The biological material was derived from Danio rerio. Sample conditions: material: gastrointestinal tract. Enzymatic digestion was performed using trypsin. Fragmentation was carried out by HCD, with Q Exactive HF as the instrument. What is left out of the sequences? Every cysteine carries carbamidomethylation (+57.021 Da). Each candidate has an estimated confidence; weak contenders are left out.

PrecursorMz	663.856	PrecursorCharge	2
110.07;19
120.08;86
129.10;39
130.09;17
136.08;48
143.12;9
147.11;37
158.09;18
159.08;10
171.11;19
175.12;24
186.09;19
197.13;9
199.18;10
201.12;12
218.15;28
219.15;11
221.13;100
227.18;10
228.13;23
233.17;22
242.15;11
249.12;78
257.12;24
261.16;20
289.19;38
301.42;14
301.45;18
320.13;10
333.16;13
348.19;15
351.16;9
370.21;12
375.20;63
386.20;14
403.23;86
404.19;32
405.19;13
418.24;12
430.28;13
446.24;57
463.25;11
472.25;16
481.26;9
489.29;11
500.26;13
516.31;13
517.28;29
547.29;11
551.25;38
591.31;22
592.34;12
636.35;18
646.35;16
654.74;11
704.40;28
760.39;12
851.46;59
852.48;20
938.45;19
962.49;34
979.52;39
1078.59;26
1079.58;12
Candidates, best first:
- TFVQFLQQTSK	99%
Modifications: none
Chemical formula: C61H95N15O18
Monoisotopic mass: 1325.6980 Da
Explained intensity: 44%
Bonds covered: 7 of 10
Protein: DNA helicase (atrx, A0A8M9QKH6)
Position in protein: 352-362
Peak annotations:
120.08,Imm-F
129.10,y1-H2O
130.09,y1-NH3
147.11,y1
221.13,a2
249.12,b2
348.19,b3
370.21,int LQQ
375.20,int FVQ
463.25,y4
481.26,y8-H2O++
517.28,int QFLQ
591.31,y5
704.40,y6
851.46,y7
962.49,y8-NH3
979.52,y8
1078.59,y9